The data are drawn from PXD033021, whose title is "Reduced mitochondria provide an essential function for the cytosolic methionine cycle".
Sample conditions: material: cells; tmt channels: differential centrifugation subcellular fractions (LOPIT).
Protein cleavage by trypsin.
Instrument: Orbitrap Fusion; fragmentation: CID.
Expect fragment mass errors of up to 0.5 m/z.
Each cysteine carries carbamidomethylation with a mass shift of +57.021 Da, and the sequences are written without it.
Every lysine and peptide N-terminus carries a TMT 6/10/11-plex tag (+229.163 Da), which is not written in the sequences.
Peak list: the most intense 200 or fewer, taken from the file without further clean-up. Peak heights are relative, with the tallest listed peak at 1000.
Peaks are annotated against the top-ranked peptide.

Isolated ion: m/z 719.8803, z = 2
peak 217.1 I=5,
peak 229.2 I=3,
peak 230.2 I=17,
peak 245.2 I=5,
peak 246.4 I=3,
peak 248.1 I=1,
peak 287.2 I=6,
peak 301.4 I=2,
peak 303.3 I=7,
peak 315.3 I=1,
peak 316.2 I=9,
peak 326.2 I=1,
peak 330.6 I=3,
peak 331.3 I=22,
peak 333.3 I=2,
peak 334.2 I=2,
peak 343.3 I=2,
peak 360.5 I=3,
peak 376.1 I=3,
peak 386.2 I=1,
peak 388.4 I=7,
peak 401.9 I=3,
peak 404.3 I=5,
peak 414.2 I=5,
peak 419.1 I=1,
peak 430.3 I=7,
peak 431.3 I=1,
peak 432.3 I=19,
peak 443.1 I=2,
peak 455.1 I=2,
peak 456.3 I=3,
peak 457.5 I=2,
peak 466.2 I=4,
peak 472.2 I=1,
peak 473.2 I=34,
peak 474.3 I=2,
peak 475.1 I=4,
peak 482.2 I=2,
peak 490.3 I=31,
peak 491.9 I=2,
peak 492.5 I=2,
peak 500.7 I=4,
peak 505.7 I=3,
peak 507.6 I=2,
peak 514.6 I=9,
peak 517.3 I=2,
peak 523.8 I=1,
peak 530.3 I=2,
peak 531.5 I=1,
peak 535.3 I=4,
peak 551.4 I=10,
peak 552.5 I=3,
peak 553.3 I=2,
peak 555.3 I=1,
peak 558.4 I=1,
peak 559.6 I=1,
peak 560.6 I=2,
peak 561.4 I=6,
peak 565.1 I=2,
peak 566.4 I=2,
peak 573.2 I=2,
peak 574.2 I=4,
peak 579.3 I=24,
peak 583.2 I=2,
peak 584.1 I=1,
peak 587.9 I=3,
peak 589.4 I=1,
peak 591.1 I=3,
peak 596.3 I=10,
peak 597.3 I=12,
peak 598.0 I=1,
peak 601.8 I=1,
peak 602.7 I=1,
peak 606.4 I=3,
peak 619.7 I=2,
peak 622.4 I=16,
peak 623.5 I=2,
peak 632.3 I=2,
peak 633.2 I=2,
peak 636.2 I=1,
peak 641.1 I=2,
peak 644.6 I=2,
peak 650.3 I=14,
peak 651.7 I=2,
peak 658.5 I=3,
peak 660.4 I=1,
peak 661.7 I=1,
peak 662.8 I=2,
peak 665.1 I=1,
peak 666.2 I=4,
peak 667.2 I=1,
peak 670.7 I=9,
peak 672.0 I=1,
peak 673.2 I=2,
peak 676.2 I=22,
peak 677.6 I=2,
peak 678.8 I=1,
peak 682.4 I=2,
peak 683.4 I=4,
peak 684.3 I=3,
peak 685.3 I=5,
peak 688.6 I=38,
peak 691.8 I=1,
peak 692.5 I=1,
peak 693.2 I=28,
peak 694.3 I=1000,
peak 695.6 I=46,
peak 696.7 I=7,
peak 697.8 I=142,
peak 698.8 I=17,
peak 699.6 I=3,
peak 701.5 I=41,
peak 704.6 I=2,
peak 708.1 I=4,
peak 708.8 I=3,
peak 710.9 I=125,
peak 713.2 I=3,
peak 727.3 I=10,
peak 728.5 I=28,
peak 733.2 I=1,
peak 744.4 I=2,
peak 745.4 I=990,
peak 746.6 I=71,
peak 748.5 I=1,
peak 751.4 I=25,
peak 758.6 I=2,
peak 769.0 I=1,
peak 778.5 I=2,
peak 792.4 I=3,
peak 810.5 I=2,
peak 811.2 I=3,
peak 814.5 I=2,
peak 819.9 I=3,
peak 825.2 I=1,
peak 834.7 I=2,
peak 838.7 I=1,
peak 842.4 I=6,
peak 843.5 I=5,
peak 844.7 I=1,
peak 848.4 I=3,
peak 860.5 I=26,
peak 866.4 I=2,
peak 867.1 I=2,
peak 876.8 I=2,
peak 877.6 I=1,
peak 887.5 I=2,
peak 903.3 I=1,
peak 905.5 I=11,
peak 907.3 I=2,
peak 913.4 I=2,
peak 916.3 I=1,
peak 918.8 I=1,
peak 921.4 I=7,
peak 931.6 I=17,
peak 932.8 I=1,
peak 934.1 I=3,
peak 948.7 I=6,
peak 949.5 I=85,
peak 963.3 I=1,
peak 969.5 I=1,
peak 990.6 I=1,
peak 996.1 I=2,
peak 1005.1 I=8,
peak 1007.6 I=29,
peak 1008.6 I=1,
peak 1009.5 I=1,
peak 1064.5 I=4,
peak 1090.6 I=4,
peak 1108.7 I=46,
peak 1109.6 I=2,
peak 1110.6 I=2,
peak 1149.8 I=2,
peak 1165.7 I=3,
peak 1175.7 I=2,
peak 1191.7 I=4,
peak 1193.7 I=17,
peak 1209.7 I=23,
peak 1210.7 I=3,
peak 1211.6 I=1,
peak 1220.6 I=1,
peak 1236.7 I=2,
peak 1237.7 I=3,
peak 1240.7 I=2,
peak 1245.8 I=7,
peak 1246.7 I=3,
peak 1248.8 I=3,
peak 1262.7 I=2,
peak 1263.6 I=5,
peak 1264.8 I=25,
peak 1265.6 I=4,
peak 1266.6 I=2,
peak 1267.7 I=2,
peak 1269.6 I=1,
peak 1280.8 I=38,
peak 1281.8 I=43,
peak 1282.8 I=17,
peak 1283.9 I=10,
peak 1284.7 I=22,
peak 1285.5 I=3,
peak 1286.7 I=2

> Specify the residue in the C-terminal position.
Arginine, written R.

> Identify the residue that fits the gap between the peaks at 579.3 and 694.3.
The gap equals 115.0 and corresponds to aspartate (D), which has a residue mass of 115.0.

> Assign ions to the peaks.
490.3: y4, 688.6: y6, 745.4: y7, 860.5: y8, 1007.6: y9, 1108.7: y10, 331.3: b1, 579.3: b3, 694.3: b4, 751.4: b5, 949.5: b7, 1264.8: b10, 473.2: y4-NH3, 728.5: y7-NH3, 676.2: b4-H2O, 710.9: p-H2O²⁺, 474.3: y4-NH3+i, 1008.6: y9+i, 1109.6: y10+i, 1265.6: b10+i

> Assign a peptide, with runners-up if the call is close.
TTFDGPTPFAR (very strong, 99%)